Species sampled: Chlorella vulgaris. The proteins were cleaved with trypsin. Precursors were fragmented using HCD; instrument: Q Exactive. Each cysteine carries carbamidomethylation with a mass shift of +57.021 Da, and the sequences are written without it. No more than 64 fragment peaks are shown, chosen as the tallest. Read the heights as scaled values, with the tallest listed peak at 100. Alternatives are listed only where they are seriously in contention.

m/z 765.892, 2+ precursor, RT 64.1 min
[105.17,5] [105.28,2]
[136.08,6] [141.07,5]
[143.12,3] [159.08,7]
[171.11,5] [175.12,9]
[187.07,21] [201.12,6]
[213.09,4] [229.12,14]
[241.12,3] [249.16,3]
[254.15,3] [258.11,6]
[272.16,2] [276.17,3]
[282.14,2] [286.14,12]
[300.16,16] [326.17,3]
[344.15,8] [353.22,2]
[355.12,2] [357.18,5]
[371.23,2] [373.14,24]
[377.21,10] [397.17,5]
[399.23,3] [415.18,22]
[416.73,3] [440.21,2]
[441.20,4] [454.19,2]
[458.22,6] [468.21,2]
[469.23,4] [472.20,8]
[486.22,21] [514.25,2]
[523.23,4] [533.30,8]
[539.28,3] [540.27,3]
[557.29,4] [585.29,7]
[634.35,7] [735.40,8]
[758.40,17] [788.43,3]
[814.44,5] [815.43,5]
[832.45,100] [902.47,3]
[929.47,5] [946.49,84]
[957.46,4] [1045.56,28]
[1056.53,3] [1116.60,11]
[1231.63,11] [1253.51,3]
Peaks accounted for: 175.12 (y1), 276.17 (y2), 377.21 (y3), 533.30 (y5), 634.35 (y6), 735.40 (y7), 832.45 (y8), 416.73 (y8^2), 946.49 (y9), 1045.56 (y10), 1116.60 (y11), 1231.63 (y12), 187.07 (b2), 300.16 (b3), 415.18 (b4), 486.22 (b5), 585.29 (b6), 814.44 (y8-18), 815.43 (y8-17), 929.47 (y9-17), 282.14 (b3-18), 397.17 (b4-18), 468.21 (b5-18), 159.08 (a2), 272.16 (a3), 458.22 (a5), 557.29 (a6), 143.12 (int AV-28), 171.11 (int AV), 201.12 (int VT), 229.12 (int DI), 286.14 (int DAV), 344.15 (int DID), 357.18 (int PTTG)
Putative peptide: ADIDAVNPTTGVTTR (99%)
Mods: none; Explained intensity: 77%; Bond coverage: 12 of 14; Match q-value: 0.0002; Source protein: Uncharacterized protein (D9Q98_006680, A0A9D4TKM9); Residues: 187-201; Precursor neutral mass: 1529.769 Da